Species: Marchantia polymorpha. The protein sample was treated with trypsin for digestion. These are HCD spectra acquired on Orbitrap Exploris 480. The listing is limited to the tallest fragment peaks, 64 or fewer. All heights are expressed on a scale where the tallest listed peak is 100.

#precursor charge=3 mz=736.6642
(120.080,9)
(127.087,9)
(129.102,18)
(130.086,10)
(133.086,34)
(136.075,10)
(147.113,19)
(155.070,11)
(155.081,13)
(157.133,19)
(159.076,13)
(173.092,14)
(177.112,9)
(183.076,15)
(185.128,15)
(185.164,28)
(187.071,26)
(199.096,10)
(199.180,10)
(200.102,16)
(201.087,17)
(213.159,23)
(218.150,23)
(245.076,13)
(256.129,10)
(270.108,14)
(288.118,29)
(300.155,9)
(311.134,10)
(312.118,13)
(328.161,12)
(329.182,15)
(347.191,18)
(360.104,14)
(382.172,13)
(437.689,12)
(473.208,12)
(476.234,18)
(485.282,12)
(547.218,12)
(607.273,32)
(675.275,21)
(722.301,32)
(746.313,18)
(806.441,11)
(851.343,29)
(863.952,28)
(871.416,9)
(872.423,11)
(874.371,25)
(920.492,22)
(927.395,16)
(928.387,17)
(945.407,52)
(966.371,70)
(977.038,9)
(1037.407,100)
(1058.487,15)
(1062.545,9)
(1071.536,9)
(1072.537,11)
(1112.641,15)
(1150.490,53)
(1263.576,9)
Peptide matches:
- ADTMQQAQALLADEDMEEAK, 0.99
Elemental formula: C89H146N24O37S2 | Calculated mass: 2206.9722 Da | Precursor mass error: -0.7 ppm | Protein match: dynamin GTPase (AXG93_1838s1110, A0A176WGT2) | Organism: Marchantia polymorpha | Precursor neutral mass: 2206.971 Da | Cleavage: one end was not made by the enzyme | Order not shown by the fragments: A1-D2, M4-Q5
Assignments:
(120.080,9) <n/a>
(127.087,9) <n/a>
(129.102,18) <y1-H2O+>
(130.086,10) <y1-NH3+>
(133.086,34) <n/a>
(136.075,10) <n/a>
(147.113,19) <y1+>
(155.070,11) <n/a>
(155.081,13) <n/a>
(157.133,19) <int. AL-CO>
(159.076,13) <a2+>
(173.092,14) <int. EA-CO>
(177.112,9) <n/a>
(183.076,15) <int. EA-H2O>
(185.128,15) <int. AL>
(185.164,28) <n/a>
(187.071,26) <b2+>
(199.096,10) <n/a>
(199.180,10) <n/a>
(200.102,16) <int. QA>
(201.087,17) <int. EA>
(213.159,23) <n/a>
(218.150,23) <y2+>
(245.076,13) <int. DE>
(256.129,10) <n/a>
(270.108,14) <b3-H2O+>
(288.118,29) <b3+>
(300.155,9) <int. LAD>
(311.134,10) <n/a>
(312.118,13) <n/a>
(328.161,12) <int. QQA>
(329.182,15) <y3-H2O+>
(347.191,18) <y3+>
(360.104,14) <int. DED>
(382.172,13) <n/a>
(437.689,12) <n/a>
(473.208,12) <n/a>
(476.234,18) <y4+>
(485.282,12) <n/a>
(547.218,12) <b5+>
(607.273,32) <y5+>
(675.275,21) <b6+>
(722.301,32) <y6+>
(746.313,18) <b7+>
(806.441,11) <n/a>
(851.343,29) <y7+>
(863.952,28) <n/a>
(871.416,9) <n/a>
(872.423,11) <n/a>
(874.371,25) <b8+>
(920.492,22) <n/a>
(927.395,16) <b9-H2O+>
(928.387,17) <b9-NH3+>
(945.407,52) <b9+>
(966.371,70) <y8+>
(977.038,9) <n/a>
(1037.407,100) <y9+>
(1058.487,15) <b10+>
(1062.545,9) <n/a>
(1071.536,9) <n/a>
(1072.537,11) <n/a>
(1112.641,15) <n/a>
(1150.490,53) <y10+>
(1263.576,9) <y11+>